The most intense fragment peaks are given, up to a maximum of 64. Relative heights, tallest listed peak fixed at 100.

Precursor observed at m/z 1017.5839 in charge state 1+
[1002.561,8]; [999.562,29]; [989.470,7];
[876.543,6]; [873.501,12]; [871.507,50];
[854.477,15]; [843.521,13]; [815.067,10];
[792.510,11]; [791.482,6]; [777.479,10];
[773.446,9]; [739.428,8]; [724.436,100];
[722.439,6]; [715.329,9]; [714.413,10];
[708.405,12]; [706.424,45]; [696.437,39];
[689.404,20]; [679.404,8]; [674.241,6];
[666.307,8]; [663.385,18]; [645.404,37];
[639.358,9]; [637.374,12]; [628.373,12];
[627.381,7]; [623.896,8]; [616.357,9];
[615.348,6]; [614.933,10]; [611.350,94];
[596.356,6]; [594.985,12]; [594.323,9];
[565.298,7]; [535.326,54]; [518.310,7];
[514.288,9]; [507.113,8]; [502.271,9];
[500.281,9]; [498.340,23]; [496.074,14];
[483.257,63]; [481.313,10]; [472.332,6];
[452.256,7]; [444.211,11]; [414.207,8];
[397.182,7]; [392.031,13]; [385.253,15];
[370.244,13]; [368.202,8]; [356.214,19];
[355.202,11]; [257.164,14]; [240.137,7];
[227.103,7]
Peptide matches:
1. PEKQKLFQ, probability 99%
Mods: none; Precursor mass error: +11.0 ppm; Intensity explained: 58%; Precursor neutral mass: 1016.577 Da
Assignments:
m/z 724.44: b6
m/z 611.35: b5
m/z 483.26: b4
m/z 535.33: y4
m/z 871.51: b7
m/z 706.42: b6-18
m/z 696.44: a6
m/z 999.56: p-18
m/z 498.34: internal KQKL
m/z 663.39: y5
m/z 385.25: internal KQK
m/z 854.48: b7-17
m/z 257.16: internal KQ
m/z 843.52: a7
m/z 370.24: internal QKL
m/z 355.20: b3
m/z 594.32: b5-17
m/z 227.10: b2
m/z 791.48: y6

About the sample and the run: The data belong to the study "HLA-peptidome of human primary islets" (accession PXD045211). The sample comes from Homo sapiens. The peptides were not produced by a protease digestion step. Analysis was carried out on timsTOF SCP.